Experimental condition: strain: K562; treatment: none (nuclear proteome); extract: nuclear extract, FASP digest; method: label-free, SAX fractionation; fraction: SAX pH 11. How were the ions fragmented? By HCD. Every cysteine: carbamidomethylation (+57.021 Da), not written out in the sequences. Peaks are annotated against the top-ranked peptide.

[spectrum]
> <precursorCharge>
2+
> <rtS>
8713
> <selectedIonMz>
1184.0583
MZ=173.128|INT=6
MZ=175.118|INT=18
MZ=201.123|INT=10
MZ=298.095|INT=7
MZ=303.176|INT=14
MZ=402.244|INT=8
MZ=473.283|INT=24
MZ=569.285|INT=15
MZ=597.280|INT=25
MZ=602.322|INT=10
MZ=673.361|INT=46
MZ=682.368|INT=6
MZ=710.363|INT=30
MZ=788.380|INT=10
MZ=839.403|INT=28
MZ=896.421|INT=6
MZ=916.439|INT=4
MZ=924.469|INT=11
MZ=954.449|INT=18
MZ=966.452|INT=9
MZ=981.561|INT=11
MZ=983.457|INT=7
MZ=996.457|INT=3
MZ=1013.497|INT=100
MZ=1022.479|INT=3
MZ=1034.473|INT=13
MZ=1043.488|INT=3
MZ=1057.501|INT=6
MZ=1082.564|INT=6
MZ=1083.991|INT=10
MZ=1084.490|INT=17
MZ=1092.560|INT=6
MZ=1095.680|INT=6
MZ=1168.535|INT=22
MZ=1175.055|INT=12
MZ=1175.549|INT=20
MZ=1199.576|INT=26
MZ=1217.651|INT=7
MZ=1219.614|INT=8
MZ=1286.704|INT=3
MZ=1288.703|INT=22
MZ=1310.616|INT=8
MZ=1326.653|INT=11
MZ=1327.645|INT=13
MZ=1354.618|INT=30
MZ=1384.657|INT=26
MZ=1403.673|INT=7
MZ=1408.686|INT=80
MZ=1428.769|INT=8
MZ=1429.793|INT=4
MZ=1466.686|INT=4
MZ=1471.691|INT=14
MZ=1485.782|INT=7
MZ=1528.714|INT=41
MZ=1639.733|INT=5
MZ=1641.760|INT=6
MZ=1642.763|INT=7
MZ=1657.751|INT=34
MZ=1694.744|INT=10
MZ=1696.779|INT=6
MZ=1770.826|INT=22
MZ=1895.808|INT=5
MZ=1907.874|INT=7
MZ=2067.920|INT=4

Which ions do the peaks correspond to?
- y1 +R, 175.118
- y2 +Q, 303.176
- y3 +V, 402.244
- y4 +A, 473.283
- y5 +E, 602.322
- y6 +A, 673.361
- y7 +D, 788.380
- y8 +Q, 916.439
- y9 +P, 1013.497
- y10 +W, 1199.576
- y11 +Q, 1327.645
- y12 +G, 1384.657
- y13 +S, 1471.691
- y14 +G, 1528.714
- y15 +E, 1657.751
- y16 +L, 1770.826
- y17 +H, 1907.874
- y17^2+, 954.449
- y18 +C, 2067.920
- y18^2+, 1034.473
- y19^2+ +V, 1083.991
- b2 +TV, 201.123
- b5 +VCH, 597.280
- b6 +L, 710.363
- b7 +E, 839.403
- b8 +G, 896.421
- b9 +S, 983.457
- b11 +GQ, 1168.535
- b12 +W, 1354.618
- b15 +PQD, 1694.744
- y11-17, 1310.616
- y15-18, 1639.733
- b10-18, 1022.479
- a2, 173.128
- a5, 569.285
- a6, 682.368
- prec-18^2+, 1175.055
- prec-17^2+, 1175.549
- int CH, 298.095
- y19^2+ isotope, 1084.490

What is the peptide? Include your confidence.
1. TVVCHLEGSGQWPQDAEAVQR | 0.99

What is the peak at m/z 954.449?
m/z 954.449 is identified as y17^2+, representing the last 17 residues (HLEGSGQWPQDAEAVQR), charge 2+.